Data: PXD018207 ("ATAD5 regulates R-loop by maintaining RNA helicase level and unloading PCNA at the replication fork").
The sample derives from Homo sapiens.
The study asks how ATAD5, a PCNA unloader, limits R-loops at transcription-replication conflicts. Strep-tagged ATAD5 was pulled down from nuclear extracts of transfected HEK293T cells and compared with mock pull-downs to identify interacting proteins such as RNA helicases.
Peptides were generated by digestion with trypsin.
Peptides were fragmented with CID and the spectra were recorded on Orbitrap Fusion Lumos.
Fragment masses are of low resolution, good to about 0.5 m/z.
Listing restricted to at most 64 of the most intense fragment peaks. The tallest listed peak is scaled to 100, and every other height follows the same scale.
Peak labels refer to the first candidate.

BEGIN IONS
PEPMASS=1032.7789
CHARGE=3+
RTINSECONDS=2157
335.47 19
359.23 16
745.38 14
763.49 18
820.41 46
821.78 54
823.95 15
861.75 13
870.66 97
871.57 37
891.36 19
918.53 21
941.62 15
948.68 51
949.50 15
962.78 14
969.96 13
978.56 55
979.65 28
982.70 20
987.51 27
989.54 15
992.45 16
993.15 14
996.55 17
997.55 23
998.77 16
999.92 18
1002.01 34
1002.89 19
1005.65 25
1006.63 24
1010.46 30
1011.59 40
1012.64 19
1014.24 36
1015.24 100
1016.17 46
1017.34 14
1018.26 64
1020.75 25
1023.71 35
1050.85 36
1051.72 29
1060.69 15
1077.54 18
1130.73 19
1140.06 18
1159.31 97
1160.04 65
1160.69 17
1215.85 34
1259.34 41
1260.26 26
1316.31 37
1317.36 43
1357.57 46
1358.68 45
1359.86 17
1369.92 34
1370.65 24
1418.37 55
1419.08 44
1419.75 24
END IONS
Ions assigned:
y3	359.23
y6^2	335.47
y7	820.41
y8	891.36
y9	978.56
y10	1077.54
y15^2	821.78
y16^2	870.66
y17^2	948.68
y19^2	1050.85
y20^2	1130.73
y21^2	1159.31
y22^2	1215.85
y23^2	1259.34
y24^2	1316.31
b9	997.55
b12	1357.57
b18^2	1010.46
b25^2	1369.92
y26^2 or b26^2	1418.37
y9 M+1	979.65
b12 M+1	1358.68
Peptide call: TC(+57.02)GFNSIGC(+57.02)GFRPGNFSC(+57.02)VSAC(+47.98)GPRPSR
Confidence: 80%